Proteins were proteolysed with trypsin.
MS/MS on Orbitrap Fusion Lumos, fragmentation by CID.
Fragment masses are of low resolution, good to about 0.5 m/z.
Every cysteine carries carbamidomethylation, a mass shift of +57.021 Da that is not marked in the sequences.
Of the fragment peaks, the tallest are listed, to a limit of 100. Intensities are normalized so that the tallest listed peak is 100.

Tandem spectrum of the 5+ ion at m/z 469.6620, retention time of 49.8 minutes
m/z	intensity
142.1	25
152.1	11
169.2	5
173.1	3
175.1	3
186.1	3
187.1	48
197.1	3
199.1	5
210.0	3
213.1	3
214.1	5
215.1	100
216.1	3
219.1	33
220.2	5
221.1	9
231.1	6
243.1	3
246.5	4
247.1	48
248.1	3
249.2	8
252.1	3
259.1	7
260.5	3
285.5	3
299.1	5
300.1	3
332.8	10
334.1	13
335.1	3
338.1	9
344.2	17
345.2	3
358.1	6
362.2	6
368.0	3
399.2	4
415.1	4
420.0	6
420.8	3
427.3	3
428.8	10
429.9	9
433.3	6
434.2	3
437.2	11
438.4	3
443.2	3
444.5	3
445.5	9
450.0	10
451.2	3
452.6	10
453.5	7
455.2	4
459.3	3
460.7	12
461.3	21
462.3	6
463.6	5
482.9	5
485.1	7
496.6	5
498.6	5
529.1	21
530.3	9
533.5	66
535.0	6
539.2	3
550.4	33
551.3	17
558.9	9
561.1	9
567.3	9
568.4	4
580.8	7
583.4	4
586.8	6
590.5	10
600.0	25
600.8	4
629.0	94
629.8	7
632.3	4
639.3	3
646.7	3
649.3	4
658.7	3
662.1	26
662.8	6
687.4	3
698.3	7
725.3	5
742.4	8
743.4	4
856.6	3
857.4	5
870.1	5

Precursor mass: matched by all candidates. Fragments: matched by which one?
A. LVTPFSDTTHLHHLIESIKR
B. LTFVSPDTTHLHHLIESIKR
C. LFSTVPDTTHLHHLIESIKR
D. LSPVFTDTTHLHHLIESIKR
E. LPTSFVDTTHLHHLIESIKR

Answer: B (LTFVSPDTTHLHHLIESIKR).

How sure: 99%
Ion assignments:
  152.1 y2++
  175.1 y1
  187.1 a2
  215.1 b2
  334.1 a3
  344.2 b3-H2O
  362.2 b3
  461.3 b4
  462.3 b4 isotope
  529.1 y13+++
  550.4 b10++
  600.0 y15+++
  629.0 y16+++